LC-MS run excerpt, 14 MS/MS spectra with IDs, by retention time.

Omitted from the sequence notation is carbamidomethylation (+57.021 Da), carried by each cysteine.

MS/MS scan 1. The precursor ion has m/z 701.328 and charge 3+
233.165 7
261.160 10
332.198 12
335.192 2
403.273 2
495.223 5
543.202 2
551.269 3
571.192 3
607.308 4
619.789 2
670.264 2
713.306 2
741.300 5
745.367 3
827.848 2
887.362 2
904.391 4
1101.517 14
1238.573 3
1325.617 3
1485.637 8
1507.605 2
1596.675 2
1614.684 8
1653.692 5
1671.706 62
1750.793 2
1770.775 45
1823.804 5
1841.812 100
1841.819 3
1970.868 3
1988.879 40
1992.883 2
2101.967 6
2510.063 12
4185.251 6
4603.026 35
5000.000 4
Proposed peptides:
1. IFAVGECSHPVCHLCSTK (99%)
Modifications: only the fixed ones
Measured neutral mass: 2100.962 Da
What each peak is: a(2) 233.165; b(2) 261.160; b(3) 332.198; y(3) 335.192; y(4) 495.223; y(9)^2 551.269; y(10)^2 619.789; y(6) 745.367; y(14)-NH3^2 827.848; y(9) 1101.517; y(10) 1238.573; y(11) 1325.617; y(12) 1485.637; y(13)-H2O 1596.675; y(13) 1614.684; y(14)-H2O 1653.692; y(14) 1671.706; y(15) 1770.775; y(16)-H2O 1823.804; y(16) 1841.812; y(17)-H2O 1970.868; y(17) 1988.879; parent 2101.967

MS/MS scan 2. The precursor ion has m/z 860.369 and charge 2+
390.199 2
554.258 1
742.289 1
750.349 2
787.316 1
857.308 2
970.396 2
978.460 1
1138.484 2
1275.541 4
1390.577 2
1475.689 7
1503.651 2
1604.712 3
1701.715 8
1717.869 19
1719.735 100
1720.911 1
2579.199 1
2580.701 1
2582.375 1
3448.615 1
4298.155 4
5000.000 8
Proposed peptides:
1. DTLDHCDITQMNEK (90%)
Modifications: only the fixed ones
Measured neutral mass: 1718.723 Da
What each peak is: y(3) 390.199; b(6) 742.289; y(6) 750.349; b(13)^2 787.316; b(7) 857.308; b(8) 970.396; y(8) 978.460; y(9) 1138.484; y(10) 1275.541; y(11) 1390.577; y(12) 1503.651; y(13) 1604.712; parent 1719.735

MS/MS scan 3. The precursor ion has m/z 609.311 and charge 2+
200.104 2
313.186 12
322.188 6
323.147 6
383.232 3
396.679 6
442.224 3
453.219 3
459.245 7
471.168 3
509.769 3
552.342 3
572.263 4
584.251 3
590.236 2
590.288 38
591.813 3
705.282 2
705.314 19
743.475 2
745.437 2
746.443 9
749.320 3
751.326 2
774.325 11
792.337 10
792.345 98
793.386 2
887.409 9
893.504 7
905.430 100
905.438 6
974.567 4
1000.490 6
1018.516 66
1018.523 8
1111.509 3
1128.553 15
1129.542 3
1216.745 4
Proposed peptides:
1. AQILSDMHFR (99%)
Modifications: none
Measured neutral mass: 1216.607 Da
What each peak is: b(2) 200.104; b(3) 313.186; y(2) 322.188; y(6)^2 396.679; y(3)-NH3 442.224; y(7)^2 453.219; y(3) 459.245; int SDMH 471.168; y(4) 590.288; y(5) 705.314; y(6) 792.345; y(7) 905.430; y(8) 1018.516; y(9)-H2O 1128.553; y(9)-NH3 1129.542

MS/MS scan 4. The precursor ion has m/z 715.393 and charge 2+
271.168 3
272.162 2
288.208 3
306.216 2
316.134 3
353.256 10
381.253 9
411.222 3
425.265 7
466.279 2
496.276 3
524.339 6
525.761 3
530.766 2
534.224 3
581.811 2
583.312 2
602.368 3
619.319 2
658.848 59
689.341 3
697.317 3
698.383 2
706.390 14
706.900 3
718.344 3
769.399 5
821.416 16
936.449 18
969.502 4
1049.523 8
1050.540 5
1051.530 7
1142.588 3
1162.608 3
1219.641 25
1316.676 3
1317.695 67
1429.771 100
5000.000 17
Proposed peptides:
1. LPGLIDCHVHLR (99%)
Modifications: only the fixed ones
Measured neutral mass: 1428.771 Da
What each peak is: y(2) 288.208; a(4) 353.256; b(4) 381.253; y(3) 425.265; int PGLID 496.276; y(4) 524.339; int CHVH 534.224; y(9)^2 581.811; b(11)-H2O^2 619.319; y(11)^2 658.848; parent-H2O^2 706.390; b(7) 769.399; y(6) 821.416; y(7) 936.449; y(8) 1049.523; b(10) 1142.588; y(9) 1162.608; y(10) 1219.641; y(11) 1316.676; parent 1429.771

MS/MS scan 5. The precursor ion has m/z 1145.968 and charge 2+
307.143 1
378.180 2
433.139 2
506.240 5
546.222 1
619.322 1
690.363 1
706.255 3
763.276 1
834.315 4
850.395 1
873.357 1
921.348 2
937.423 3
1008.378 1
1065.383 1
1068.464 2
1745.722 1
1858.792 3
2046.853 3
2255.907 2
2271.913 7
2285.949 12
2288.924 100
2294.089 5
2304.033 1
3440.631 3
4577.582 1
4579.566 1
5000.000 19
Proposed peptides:
1. DEGMLCGASSGSAMSCAIQACK (99%)
Modifications: only the fixed ones
Measured neutral mass: 2289.921 Da
What each peak is: y(2) 307.143; y(3) 378.180; b(4) 433.139; y(4) 506.240; b(5) 546.222; y(5) 619.322; y(6) 690.363; b(6) 706.255; b(7) 763.276; b(8) 834.315; y(7) 850.395; y(17)^2 873.357; b(9) 921.348; y(8) 937.423; b(10) 1008.378; y(9) 1068.464; y(17) 1745.722; y(18) 1858.792; y(20) 2046.853

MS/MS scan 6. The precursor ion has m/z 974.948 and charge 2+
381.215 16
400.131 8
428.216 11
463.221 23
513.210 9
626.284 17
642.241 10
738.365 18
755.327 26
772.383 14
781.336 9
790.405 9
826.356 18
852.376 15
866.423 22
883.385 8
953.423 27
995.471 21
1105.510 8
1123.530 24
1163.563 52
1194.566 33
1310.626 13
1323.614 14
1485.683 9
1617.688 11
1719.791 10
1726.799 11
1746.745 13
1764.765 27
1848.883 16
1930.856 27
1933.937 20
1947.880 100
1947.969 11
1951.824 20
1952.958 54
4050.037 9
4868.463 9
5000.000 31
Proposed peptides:
1. ALYDYEAQEQDELSFK (99%)
Modifications: none
Measured neutral mass: 1947.881 Da
What each peak is: y(3) 381.215; b(4) 463.221; b(5) 626.284; y(6) 738.365; b(6) 755.327; y(7) 866.423; y(8) 995.471; y(9)-H2O 1105.510; y(9) 1123.530; y(10) 1194.566; y(11) 1323.614; y(14)-H2O 1746.745; y(14) 1764.765

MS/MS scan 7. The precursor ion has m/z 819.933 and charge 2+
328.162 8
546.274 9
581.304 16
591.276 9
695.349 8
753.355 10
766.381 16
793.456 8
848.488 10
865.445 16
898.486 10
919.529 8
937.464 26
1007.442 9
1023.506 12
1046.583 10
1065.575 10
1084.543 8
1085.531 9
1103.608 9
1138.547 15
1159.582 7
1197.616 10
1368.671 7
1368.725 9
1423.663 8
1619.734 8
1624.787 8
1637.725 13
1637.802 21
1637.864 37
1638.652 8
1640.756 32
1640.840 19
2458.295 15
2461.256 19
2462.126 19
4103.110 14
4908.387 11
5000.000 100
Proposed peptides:
1. EPALYSLVANPPDPR (90%)
Modifications: none
Measured neutral mass: 1637.851 Da
What each peak is: y(5) 581.304; y(6) 695.349; y(7) 766.381; y(8) 865.445; y(10) 1065.575

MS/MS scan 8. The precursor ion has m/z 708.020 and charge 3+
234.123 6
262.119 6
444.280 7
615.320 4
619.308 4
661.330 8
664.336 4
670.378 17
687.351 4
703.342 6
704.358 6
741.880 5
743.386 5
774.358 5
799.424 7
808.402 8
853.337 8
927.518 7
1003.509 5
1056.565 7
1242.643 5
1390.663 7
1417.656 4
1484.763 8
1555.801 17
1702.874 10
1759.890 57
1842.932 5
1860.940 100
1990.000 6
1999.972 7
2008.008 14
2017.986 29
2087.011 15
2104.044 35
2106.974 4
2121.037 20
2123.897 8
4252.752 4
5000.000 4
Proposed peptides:
1. NFTGFAELWEKEPEPTVK (99%)
Modifications: none
Measured neutral mass: 2121.038 Da
What each peak is: a(2) 234.123; b(2) 262.119; y(4) 444.280; y(6) 670.378; y(7) 799.424; y(8) 927.518; y(9) 1056.565; y(10) 1242.643; y(12) 1484.763; y(13) 1555.801; y(14) 1702.874; y(15) 1759.890; y(16)-H2O 1842.932; y(16) 1860.940; y(17)-H2O 1990.000; y(17) 2008.008

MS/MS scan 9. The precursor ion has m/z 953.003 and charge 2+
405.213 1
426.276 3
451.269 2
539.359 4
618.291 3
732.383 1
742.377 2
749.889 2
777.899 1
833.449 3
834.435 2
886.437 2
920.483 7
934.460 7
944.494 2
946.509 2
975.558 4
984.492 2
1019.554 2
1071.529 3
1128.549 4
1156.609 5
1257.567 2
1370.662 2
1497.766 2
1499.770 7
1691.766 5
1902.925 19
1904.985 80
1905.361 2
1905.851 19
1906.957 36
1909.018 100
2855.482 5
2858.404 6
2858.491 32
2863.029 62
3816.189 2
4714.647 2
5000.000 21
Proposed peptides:
1. SFNSSIIHVSPSIDVFR (90%)
Modifications: none
Measured neutral mass: 1903.991 Da
What each peak is: b(6)-H2O 618.291; y(7) 833.449; b(8) 886.437; y(8) 920.483; y(9) 1019.554; y(10) 1156.609; parent 1904.985

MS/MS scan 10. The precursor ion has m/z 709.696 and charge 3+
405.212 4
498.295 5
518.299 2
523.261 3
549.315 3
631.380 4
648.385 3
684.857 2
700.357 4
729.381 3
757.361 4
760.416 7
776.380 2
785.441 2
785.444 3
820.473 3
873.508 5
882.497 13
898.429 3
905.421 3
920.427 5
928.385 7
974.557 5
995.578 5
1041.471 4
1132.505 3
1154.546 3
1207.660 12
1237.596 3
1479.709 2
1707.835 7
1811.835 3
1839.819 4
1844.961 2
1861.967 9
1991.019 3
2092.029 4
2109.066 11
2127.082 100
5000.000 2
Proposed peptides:
1. HQSGLFSYPDLPHFNVIR (99%)
Modifications: none
Measured neutral mass: 2126.066 Da
What each peak is: int SGLF 405.212; y(8)^2 498.295; b(5) 523.261; y(5) 648.385; y(12)^2 729.381; b(7) 757.361; y(6) 785.441; y(7) 882.497; b(8) 920.427; y(8) 995.578; b(10) 1132.505; y(10) 1207.660; b(13) 1479.709; y(16) 1861.967; parent 2127.082

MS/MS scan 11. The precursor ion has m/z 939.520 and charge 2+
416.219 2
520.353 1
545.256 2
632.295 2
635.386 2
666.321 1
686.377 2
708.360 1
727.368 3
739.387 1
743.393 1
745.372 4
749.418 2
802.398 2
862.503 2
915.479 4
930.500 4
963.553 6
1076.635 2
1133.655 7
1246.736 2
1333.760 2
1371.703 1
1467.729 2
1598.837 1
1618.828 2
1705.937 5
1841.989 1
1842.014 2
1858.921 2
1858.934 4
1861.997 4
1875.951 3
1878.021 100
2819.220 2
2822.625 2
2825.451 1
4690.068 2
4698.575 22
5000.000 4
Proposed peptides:
1. DGTNKSRGVTLNDFIIK (90%)
Modifications: none
Measured neutral mass: 1877.025 Da
What each peak is: y(4) 520.353; y(5) 635.386; y(6) 749.418; y(7) 862.503; b(9) 915.479; parent-H2O^2 930.500; y(8) 963.553; b(15) 1618.828; y(15) 1705.937; parent 1878.021

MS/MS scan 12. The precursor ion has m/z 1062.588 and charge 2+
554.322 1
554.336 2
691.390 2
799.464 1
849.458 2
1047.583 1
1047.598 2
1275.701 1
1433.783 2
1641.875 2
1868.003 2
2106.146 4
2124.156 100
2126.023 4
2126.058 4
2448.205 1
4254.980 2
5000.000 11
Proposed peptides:
1. LAAQVAHSAIDLYQQILNR (90%)
Modifications: none
Measured neutral mass: 2123.161 Da
What each peak is: b(6) 554.336; b(7) 691.390; b(9) 849.458; y(8) 1047.598; y(10) 1275.701; y(12) 1433.783; y(14) 1641.875; parent 2124.156

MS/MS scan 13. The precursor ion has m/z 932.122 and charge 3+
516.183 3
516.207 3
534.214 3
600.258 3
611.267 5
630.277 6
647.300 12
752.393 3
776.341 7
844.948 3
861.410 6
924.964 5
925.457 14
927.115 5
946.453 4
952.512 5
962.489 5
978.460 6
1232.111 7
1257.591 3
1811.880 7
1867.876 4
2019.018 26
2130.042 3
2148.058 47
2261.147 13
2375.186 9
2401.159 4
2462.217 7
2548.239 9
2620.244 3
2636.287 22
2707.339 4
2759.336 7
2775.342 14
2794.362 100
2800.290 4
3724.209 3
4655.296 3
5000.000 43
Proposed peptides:
1. STSSANVEGICAMLNHAVSILDSVYR (90%)
Modifications: only the fixed ones
Measured neutral mass: 2793.344 Da
What each peak is: b(7)-NH3 630.277; b(7) 647.300; y(6) 752.393; b(8) 776.341; y(15)^2 844.948; y(16)^2 924.964; b(10) 946.453; y(8) 952.512; y(18) 2019.018; y(19)-H2O 2130.042; y(19) 2148.058; b(25) 2620.244; y(25) 2707.339; parent 2794.362

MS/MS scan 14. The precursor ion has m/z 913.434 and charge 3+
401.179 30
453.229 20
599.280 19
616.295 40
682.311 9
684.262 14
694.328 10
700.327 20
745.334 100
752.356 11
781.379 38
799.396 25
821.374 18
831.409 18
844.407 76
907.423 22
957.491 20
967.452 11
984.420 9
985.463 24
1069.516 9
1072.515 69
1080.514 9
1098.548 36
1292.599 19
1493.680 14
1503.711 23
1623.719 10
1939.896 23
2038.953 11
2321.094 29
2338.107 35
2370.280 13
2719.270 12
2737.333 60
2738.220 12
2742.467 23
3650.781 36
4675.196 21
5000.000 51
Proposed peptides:
1. ASNQPTTVEGLFSNGYDLVEYFMR (99%)
Modifications: none
Measured neutral mass: 2737.280 Da
What each peak is: b(4) 401.179; y(3) 453.229; b(6) 599.280; y(4) 616.295; b(7)-H2O 682.311; b(7) 700.327; y(5) 745.334; b(8)-H2O 781.379; b(8) 799.396; y(6) 844.407; parent-H2O^3 907.423; y(7) 957.491; b(10)-H2O 967.452; b(10) 985.463; y(8) 1072.515; b(11) 1098.548; y(10) 1292.599; y(12) 1493.680; b(15) 1503.711; y(13)-NH3 1623.719; y(16) 1939.896; y(17) 2038.953; y(20)-NH3 2321.094; y(20) 2338.107

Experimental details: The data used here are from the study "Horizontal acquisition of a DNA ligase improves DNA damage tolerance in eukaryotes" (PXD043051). Sample species: Adineta vaga. The sample: material: whole animal soluble protein extract. Enzyme: trypsin. Note that the instrument was timsTOF Pro.